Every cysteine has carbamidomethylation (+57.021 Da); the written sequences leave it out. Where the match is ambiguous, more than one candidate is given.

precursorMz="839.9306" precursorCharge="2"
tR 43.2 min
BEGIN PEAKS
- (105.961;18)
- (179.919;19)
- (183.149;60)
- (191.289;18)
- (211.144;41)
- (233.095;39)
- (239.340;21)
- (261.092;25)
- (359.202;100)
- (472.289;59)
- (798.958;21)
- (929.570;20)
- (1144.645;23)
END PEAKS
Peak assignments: 359.202 = y3 | 472.289 = y4 | 261.092 = b2 | 233.095 = a2 | 183.149 = int(PL-CO) | 211.144 = int(PL)
Putative peptide: EMPLSEFM(+15.99)LLLPSR (about even)

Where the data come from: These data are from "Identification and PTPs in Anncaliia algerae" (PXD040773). Sample source (organism): Anncaliia algerae. Digestion: trypsin. Measured on Q Exactive HF (HCD).